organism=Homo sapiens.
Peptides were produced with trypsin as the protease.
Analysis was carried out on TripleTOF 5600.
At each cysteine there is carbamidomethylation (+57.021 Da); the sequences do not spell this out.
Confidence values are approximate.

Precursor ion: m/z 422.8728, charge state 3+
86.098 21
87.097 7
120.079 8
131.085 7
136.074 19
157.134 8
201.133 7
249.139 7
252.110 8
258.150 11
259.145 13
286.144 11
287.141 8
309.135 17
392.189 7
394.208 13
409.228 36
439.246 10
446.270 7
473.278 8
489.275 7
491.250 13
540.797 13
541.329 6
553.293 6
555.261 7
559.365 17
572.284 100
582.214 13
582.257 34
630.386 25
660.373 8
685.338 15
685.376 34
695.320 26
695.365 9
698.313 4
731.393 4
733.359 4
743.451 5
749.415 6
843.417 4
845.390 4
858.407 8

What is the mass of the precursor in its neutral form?
Subtract 1.00728 from the m/z and multiply the result by 3: 1265.597 Da.

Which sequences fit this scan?
#1 HNGICIYFSR - high, 99%

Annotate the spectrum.
| m/z | ion |
|---|---|
| 572.284 | y4 |
| 685.376 | y5 |
| 695.320 | b6 |
| 86.098 | immonium L/I |
| 136.074 | immonium Y |
| 309.135 | b3 |
| 120.079 | immonium F |
| 252.110 | b2 |
| 858.407 | b7 |
| 392.189 | y3-NH3 |
| 555.261 | y4-NH3 |
| 845.390 | y6 |

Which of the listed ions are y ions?
y4, y5 and y6.

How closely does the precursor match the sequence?
theoretical_mz=422.8731; error=-0.8 ppm.

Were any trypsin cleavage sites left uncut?
No, none.

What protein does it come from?
Nuclear pore complex protein Nup155 (NUP155, O75694), residues 663 to 672.